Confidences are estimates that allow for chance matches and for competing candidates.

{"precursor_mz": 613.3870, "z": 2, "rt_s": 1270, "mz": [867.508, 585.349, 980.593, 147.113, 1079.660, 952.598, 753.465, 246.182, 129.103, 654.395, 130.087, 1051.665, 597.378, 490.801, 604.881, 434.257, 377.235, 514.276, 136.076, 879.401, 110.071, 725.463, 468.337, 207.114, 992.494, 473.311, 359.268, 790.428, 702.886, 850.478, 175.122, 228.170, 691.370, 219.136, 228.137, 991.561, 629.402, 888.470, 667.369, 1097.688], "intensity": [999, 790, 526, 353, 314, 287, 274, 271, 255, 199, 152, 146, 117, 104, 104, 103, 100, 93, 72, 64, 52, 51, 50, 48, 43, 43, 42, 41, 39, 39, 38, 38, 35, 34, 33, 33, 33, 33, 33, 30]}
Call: RVIVEGVNIVK
Match confidence: 99%
Calculated monoisotopic mass: 1224.7554 Da | Source protein: Large ribosomal subunit protein uL24 (rplX, A0A1M6G8N8) | Order taken from the database: R1-V4
Annotation: 129.103 is y1-H2O; 130.087 is y1-NH3; 147.113 is y1; 228.137 is internal NI; 228.170 is y2-H2O; 246.182 is y2; 359.268 is y3; 377.235 is b7^2+; 434.257 is b8^2+; 468.337 is b4; 473.311 is y4; 490.801 is b9^2+; 597.378 is b5; 629.402 is y6; 654.395 is b6; 753.465 is b7; 850.478 is b8-NH3; 867.508 is b8; 952.598 is a9; 980.593 is b9; 1051.665 is y10-H2O; 1079.660 is b10

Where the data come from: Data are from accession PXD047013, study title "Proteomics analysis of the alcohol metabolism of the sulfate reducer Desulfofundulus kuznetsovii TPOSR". Source species: Desulfofundulus sp. TPOSR. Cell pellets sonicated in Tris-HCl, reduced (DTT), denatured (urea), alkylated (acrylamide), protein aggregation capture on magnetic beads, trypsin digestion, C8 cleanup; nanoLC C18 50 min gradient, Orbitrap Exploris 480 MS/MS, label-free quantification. Conditions of this sample: strain: TPOSR (DSM 110707); genome: GCF_011393055.1; material: cells; treatment: lactate (20 mM) as electron donor; time: mid-exponential phase. The digestion used trypsin. Acquisition: HCD on Orbitrap Exploris 480.